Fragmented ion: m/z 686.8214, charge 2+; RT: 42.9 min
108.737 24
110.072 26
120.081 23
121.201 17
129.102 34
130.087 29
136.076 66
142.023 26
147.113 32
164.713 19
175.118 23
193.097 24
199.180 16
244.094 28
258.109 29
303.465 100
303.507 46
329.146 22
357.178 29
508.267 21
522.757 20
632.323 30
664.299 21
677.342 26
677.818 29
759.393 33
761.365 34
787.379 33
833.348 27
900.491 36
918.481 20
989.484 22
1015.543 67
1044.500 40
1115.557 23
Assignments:
- 147.113: y1
- 632.323: y5
- 761.365: y6
- 1044.500: y8
- 522.757: y8 2+
- 1115.557: y9
- 258.109: b2
- 329.146: b3
- 129.102: y1-H2O
- 130.087: y1-NH3
- 677.818: parent-H2O 2+
Candidate: QEAPWELEQDK - 99%
PTMs: none
Molecular formula: C60H89N15O22
Precursor mass error: -1.8 ppm
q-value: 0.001
Source protein: ABC-type glutathione-S-conjugate transporter (MRP, Q7KTC0)
Position in protein: 1288-1298
Organism: Drosophila melanogaster

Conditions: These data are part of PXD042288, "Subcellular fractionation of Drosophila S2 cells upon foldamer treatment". Sampled organism(s): Drosophila melanogaster. The study examines how synthetic foldamers that mimic double-stranded DNA affect the chromatin-bound proteome, with a focus on interference with the origin recognition complex. Drosophila cells were grown with 10 µM foldamer or without foldamer for 48 h, then separated into subcellular fractions for proteomic comparison. Recorded for this sample: material: cultured cells; medium: Schneider's Drosophila medium; time: 48 h. The protease here was trypsin. The spectra come from Q Exactive HF, and fragmentation was by HCD.